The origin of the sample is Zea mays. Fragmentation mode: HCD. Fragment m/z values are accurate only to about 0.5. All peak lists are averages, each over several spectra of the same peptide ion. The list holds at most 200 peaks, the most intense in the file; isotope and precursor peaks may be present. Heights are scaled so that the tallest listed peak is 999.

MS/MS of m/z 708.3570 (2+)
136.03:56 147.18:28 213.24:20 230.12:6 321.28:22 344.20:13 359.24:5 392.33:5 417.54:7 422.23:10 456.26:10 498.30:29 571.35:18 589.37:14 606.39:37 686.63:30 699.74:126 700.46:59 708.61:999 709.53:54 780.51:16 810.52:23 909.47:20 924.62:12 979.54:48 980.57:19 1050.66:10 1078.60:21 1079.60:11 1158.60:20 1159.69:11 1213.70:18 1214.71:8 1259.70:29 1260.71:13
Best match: RTYANPFEVYR
Confidence: 0.99
Mods: none
Explained intensity: 29%
Stretches of unproven order: P6-E8, Y10-R11
Marked peaks:
136.03,immonium Y
230.12,a2
321.28,y2-NH3
498.30,y8(2+)
589.37,b5-NH3
606.39,b5
699.74,p-H2O(2+)
810.52,y6
924.62,y7
979.54,b8
980.57,b8+i
1050.66,a9
1078.60,b9
1079.60,b9+i
1158.60,y9
1159.69,y9+i
1213.70,a10
1259.70,y10
1260.71,y10+i